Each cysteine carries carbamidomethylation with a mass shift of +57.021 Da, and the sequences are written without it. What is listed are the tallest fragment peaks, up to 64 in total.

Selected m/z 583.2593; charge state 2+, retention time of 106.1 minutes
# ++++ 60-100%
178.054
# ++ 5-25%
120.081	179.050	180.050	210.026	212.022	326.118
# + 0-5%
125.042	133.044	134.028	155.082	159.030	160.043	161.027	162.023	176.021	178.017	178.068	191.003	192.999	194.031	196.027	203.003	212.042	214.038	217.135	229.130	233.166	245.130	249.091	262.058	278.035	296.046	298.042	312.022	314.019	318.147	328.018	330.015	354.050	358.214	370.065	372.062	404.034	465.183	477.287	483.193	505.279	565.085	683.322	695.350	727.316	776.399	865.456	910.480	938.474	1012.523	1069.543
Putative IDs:
  FSTM[Oxidation]PFLFC [99%]
Modifications: oxidation on M4
Error: +4.8 ppm
Explained intensity: 18%
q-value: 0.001
Taxon: Homo sapiens
Precursor neutral mass: 1164.504 Da
Peptide ends: one end was not made by the enzyme
Residues whose order the peaks leave open: F1-M4, P5-F6
What each peak is: 179.050 [y1] | 326.118 [y2] | 683.322 [y5] | 483.193 [b4] | 727.316 [b6] | 318.147 [b3-H2O] | 465.183 [b4-H2O] | 776.399 [b7-CH4SO] | 120.081 [imm. F] | 133.044 [imm. C(cam)]

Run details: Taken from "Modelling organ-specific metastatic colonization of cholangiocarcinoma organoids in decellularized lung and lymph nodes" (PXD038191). The sample was sourced from Homo sapiens. The sample: material: decellularized lung tissue. Enzyme used for proteolysis: trypsin. Acquisition details: instrument Orbitrap Fusion Lumos, fragmentation HCD.